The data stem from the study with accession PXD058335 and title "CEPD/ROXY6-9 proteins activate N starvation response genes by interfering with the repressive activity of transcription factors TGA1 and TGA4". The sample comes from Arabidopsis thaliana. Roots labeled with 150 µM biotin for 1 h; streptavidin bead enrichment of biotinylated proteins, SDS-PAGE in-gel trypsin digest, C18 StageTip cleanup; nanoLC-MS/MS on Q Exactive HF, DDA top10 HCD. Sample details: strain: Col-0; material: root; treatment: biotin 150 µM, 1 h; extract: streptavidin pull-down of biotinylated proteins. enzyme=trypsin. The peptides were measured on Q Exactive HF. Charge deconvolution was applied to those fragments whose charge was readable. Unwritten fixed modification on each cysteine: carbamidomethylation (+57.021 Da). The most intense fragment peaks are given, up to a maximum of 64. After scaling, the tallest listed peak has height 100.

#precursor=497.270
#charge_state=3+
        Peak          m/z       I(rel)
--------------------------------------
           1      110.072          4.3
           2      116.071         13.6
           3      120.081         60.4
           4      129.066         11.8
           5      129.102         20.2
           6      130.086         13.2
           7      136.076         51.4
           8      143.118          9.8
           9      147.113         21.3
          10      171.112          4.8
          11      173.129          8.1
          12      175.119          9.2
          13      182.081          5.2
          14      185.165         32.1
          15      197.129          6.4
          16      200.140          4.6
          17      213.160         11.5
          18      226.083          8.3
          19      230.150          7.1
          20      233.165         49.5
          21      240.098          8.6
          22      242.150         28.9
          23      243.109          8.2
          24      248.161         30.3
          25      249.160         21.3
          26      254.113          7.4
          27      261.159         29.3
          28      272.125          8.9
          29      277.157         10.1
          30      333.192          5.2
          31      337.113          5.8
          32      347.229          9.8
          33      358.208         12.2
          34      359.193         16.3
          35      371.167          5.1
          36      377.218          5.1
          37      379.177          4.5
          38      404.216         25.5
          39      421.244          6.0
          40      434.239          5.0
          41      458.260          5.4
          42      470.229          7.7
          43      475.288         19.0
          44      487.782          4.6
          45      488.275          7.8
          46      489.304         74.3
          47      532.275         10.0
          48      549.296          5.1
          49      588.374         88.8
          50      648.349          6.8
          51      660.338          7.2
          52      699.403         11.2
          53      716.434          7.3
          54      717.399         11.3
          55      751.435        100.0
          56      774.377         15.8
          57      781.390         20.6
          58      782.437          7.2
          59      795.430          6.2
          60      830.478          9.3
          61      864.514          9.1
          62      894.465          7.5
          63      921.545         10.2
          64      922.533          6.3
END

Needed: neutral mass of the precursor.
A neutral mass of 1488.788 Da follows from (m/z − 1.00728) × 3.

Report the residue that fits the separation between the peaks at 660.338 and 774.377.
Gap 114.039: asparagine (N), residue mass 114.043.

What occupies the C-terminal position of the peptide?
It is lysine (K).

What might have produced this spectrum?
FLE(+14.02)QQNQVLQTK - high

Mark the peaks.
m/z 116.071: y2-17(2+)
m/z 120.081: imm. F
m/z 129.102: y1-18
m/z 130.086: y1-17
m/z 147.113: y1
m/z 185.165: internal-VL-28
m/z 213.160: internal-VL
m/z 230.150: y2-18
m/z 233.165: a2
m/z 242.150: internal-LQ
m/z 243.109: internal-QN
m/z 248.161: y2
m/z 254.113: internal-E(+14.02)Q-18
m/z 261.159: b2
m/z 272.125: internal-E(+14.02)Q
m/z 358.208: y3-18
m/z 359.193: y3-17
m/z 371.167: internal-QQN
m/z 404.216: b3
m/z 489.304: y4
m/z 532.275: b4
m/z 588.374: y5
m/z 660.338: b5
m/z 699.403: y6-17
m/z 716.434: y6
m/z 774.377: b6
m/z 830.478: y7

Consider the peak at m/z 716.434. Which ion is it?
m/z 716.434, ion y6, the last 6 residues (QVLQTK), charge 1+.

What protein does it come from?
Keratin, type II cytoskeletal 2 epidermal (KRT2, P35908, Homo sapiens), residues 198 to 209; number of other genes with the same peptide: 1.